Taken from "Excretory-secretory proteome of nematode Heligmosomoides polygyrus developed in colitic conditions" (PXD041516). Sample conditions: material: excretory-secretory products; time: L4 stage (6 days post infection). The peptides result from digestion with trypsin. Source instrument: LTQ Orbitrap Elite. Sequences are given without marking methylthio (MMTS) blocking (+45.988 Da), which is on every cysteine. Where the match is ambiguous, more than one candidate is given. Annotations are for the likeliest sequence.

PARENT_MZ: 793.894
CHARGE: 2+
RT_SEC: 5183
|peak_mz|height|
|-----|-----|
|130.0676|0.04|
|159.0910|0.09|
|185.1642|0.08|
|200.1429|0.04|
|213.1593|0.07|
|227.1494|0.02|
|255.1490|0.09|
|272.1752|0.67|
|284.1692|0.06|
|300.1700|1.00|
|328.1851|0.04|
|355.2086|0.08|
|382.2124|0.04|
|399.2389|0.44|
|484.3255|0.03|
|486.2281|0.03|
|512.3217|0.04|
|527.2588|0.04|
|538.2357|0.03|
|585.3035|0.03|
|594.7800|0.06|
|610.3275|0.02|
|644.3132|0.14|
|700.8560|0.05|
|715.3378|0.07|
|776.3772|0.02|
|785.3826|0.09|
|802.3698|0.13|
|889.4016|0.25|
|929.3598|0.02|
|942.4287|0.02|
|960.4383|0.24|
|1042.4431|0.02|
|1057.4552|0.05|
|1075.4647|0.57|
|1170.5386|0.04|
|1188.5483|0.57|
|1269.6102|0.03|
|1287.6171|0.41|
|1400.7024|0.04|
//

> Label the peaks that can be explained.
159.09	imm(W)
185.16	LV-CO internal
213.16	LV internal
272.18	a2
284.17	y2
300.17	b2
328.19	VID internal
355.21	y3
399.24	b3
484.33	a4
512.32	b4
527.26	y5
538.24	y11²⁺
594.78	y12²⁺
644.31	y13²⁺
700.86	y14²⁺
715.34	y7
785.38	precursor-NH3²⁺
802.37	y8
889.40	y9
942.43	y10-H2O
960.44	y10
1057.46	y11-H2O
1075.46	y11
1170.54	y12-H2O
1188.55	y12
1269.61	y13-H2O
1287.62	y13
1400.70	y14

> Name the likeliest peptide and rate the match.
WLVIDASSSTGDAHK (prob. 0.99)

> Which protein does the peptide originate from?
Carboxylic ester hydrolase (ACE-3, F6LW95), residues 537 to 551 (shared; other genes: 1).